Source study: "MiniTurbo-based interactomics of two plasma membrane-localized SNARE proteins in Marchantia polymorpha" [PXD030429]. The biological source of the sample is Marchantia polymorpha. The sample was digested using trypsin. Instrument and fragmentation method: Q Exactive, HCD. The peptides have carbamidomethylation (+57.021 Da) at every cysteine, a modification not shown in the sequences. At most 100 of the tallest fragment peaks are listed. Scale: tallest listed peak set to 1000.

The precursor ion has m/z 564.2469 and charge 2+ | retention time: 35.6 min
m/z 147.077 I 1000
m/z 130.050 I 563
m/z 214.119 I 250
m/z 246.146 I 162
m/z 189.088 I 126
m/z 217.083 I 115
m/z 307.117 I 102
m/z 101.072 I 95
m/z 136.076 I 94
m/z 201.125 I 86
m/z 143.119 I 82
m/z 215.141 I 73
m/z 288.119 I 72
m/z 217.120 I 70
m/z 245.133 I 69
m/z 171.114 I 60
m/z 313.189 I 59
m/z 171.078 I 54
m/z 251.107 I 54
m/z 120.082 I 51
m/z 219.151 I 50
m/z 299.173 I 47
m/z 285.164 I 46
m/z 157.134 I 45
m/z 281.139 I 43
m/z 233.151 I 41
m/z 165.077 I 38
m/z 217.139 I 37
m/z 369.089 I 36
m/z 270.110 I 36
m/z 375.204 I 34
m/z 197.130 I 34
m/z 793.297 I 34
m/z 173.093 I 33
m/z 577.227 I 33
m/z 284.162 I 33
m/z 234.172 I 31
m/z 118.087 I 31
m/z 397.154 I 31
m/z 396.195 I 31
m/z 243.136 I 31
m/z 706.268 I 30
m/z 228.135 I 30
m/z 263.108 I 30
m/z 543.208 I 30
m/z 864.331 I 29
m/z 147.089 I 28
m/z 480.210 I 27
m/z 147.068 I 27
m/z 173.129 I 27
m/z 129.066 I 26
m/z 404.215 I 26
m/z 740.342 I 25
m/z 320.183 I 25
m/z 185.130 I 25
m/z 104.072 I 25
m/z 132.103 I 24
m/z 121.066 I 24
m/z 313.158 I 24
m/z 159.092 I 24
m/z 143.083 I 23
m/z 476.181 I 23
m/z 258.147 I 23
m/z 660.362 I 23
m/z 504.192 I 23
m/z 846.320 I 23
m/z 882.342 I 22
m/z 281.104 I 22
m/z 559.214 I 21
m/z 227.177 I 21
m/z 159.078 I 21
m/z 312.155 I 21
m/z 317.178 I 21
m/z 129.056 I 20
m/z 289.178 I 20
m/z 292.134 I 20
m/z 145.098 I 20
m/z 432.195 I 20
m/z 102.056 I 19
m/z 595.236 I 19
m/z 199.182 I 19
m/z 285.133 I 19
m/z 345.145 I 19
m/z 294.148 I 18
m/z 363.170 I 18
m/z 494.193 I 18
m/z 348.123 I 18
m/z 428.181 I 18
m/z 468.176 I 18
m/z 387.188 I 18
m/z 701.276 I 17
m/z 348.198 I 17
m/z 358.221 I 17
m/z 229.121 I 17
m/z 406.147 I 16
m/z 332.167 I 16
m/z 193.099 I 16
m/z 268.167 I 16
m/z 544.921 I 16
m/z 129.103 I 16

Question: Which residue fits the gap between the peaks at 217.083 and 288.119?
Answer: The gap is 71.036, which matches alanine (A), residue mass 71.037.

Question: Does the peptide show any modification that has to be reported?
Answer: No, there is none to report.

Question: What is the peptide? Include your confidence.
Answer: TDATDGYSAVQ
Match confidence: 99%

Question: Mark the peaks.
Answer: 101.072 = imm Q; 129.066 = y1-H2O; 130.050 = y1-NH3; 136.076 = imm Y; 143.119 = internal AV-CO; 145.098 = internal AT-CO; 147.077 = y1; 159.078 = internal SA; 171.114 = internal AV; 173.093 = internal AT; 189.088 = a2; 217.083 = b2; 228.135 = y2-H2O; 229.121 = y2-NH3; 246.146 = y2; 258.147 = internal SAV; 270.110 = b3-H2O; 288.119 = b3; 299.173 = y3-H2O; 317.178 = y3; 387.188 = y4-NH3; 404.215 = y4; 504.192 = b5; 543.208 = b6-H2O; 706.268 = b7-H2O; 793.297 = b8-H2O; 864.331 = b9-H2O; 882.342 = b9

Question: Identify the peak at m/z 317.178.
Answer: The peak at m/z 317.178 is the ion y3, which here means the last 3 residues (AVQ), charge 1+.

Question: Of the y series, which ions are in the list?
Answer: y1, y2, y3 and y4.

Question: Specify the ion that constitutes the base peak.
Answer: m/z 147.077 is due to y1, that is, the last residue (Q), charge 1+.

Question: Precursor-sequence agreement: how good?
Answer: With a calculated m/z of 564.2462, the error comes to +1.2 ppm.